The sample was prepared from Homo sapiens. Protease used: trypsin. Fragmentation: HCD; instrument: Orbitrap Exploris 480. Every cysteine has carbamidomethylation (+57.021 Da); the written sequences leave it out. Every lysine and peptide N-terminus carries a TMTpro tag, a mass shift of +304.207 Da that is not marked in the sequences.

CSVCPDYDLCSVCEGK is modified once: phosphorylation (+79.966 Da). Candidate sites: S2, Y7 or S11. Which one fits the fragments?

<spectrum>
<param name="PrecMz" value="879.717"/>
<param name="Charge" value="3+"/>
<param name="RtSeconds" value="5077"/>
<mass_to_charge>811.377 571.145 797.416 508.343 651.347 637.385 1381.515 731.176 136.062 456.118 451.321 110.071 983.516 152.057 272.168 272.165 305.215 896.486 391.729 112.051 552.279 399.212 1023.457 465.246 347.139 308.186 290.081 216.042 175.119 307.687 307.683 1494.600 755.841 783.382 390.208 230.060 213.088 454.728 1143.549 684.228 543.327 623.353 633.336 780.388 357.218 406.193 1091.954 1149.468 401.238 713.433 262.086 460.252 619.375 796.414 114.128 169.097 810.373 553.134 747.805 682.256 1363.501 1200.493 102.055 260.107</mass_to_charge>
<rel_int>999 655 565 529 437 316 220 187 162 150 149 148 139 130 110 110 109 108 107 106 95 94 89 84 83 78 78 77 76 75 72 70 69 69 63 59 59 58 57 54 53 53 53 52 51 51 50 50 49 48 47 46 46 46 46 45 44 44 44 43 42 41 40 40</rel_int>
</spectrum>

The modification is placed on Y7, which gives CSVCPDY[Phospho]DLCSVCEGK. The signal assigned to y6 at 983.516, b8 at 1381.515 and b9 at 1494.600 is compatible with Y7 and not with S11. For b2 at 552.279, b3 at 651.347 and b4 at 811.377, Y7 gives a match and placement on S2 gives none.

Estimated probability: 99%
Annotated peaks: {"imm E": 102.055, "internal PD": 213.088, "imm Y(ph)": 216.042, "internal VC": 260.107, "internal CE-28": 262.086, "internal CE": 290.081, "whole tag": 305.215, "internal SVC": 347.139, "y4-18^2": 390.208, "y4^2": 399.212, "y1": 451.321, "internal PDY[Phospho]": 456.118, "b1": 465.246, "y2": 508.343, "b2": 552.279, "internal PDY[Phospho]D": 571.145, "y3-18": 619.375, "a3": 623.353, "b3-18": 633.336, "y3": 637.385, "b3": 651.347, "internal PDY[Phospho]DL": 684.228, "y4-17": 780.388, "a4": 783.382, "y4": 797.416, "b4": 811.377, "y5": 896.486, "y6": 983.516, "b6": 1023.457, "y7": 1143.549, "b8-18": 1363.501, "b8": 1381.515, "b9": 1494.600}